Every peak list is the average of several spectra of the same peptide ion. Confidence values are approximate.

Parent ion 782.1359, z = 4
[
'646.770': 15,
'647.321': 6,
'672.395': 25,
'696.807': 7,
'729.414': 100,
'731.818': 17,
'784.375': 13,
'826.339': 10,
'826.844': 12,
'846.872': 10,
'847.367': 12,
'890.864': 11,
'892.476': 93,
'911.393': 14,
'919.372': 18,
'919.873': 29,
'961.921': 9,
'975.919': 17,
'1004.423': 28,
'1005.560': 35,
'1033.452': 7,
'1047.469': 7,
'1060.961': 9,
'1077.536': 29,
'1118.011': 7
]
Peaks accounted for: 672.40 -> y7, 729.41 -> y8 +G, 892.48 -> y9 +Y, 1005.56 -> y10 +L, 731.82 -> b13(2+), 846.87 -> b15(2+) +VM, 911.39 -> b16(2+) +E, 975.92 -> b17(2+) +E, 1004.42 -> b18(2+) +G, 1060.96 -> b19(2+) +I, 847.37 -> b15(2+) 13C
Shortlist:
* VAPNMPQHQAC[Carbamidomethyl]LDVMEEGILYGGQAGVLK (confidence 90%)
Mods: carbamidomethylation on C11
Formula: C135H217N37O42S3
Explained intensity: 66%
Order not shown by the fragments: V1-D13, V14-M15, G23-K29

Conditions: Taxon: Zea mays. How were the ions fragmented? By CID.